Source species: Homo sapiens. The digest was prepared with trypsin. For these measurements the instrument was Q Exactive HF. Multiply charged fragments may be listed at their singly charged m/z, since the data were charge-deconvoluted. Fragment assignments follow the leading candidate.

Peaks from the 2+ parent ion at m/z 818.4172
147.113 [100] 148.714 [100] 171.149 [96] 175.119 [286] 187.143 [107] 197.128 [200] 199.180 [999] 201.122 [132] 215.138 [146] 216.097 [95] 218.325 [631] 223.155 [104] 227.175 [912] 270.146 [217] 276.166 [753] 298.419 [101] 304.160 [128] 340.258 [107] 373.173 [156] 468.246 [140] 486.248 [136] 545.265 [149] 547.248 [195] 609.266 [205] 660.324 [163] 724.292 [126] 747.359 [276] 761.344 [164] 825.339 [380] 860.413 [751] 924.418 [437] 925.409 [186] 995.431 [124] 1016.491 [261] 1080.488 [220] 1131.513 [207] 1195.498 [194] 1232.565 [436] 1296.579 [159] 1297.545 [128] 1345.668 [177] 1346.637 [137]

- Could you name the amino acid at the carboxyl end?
  Arginine, R.

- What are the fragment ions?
  175.119 -> y1 +R, 276.166 -> y2 +T, 609.266 -> y5 +M[Oxidation]AD, 724.292 -> y6 +D, 825.339 -> y7 +T, 1080.488 -> y10 +GVV, 1296.579 -> y12 +TD, 227.175 -> b2 +LI, 340.258 -> b3 +L, 545.265 -> y5-CH4SO, 761.344 -> y7-CH4SO, 860.413 -> y8-CH4SO, 1232.565 -> y12-CH4SO, 199.180 -> a2, 187.143 -> internal LT-CO, 197.128 -> internal LT-H2O, 201.122 -> internal VT, 215.138 -> internal LT, 373.173 -> internal TDGV

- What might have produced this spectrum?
  LILTDGVVTDM[Oxidation]ADTR
Confidence: high

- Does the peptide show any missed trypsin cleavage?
  Zero missed sites.